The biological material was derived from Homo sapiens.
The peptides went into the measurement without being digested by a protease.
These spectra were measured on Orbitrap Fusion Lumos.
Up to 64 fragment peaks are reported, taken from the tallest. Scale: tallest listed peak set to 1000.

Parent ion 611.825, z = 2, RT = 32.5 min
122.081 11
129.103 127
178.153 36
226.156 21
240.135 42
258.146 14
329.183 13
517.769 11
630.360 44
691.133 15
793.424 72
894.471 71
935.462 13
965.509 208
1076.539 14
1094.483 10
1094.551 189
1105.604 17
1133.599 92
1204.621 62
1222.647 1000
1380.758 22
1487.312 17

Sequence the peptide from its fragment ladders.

Precursor m/z 611.825, charge 2+, neutral mass 1221.635 Da.

Beginning at water plus a proton (19.018), read the y ions from the C-terminus:
y(n) 630.360: +611.342 = residues left unassigned
y(n) 793.424: +163.064 = Y
y(n) 894.471: +101.047 = T
y(n) 965.509: +71.038 = A
y(n) 1094.551: +129.042 = E
Taking the last y ion from MH+ leaves 128.09 = K

The b series is read from the N-terminus and starts from a proton (1.007):
b2 258.146: +257.139 = a gap, perhaps E + K, or R + T
b3 329.183: +71.037 = A
b(n) 935.462: +606.279 = residues left unassigned
b(n) 1133.599: +198.137 = tentatively V + V
Going from the last b ion to the whole peptide (MH+ minus water): 71.03 = A

Given the precursor mass, the b ion at 935.462 and the y ion at 630.360 break bonds that are 342.17 apart: a gap, perhaps R + W

Together the steps give KEATY[gap 342.17][gap 198.137]A, with each open stretch written as its mass.

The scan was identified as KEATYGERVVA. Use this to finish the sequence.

342.17 Da is GER, whose residues add up to 342.165.
198.137 Da is VV, whose residues add up to 198.137.
The peptide's calculated mass is 1221.635 Da.

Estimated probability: 99%
Peaks accounted for: [(240.135, "b2-18"), (258.146, "b2"), (329.183, "b3"), (517.769, "b9(2+)"), (630.360, "y6"), (793.424, "y7"), (894.471, "y8"), (935.462, "b8"), (965.509, "y9"), (1076.539, "y10-18"), (1094.551, "y10"), (1105.604, "a10"), (1133.599, "b10"), (1222.647, "precursor")]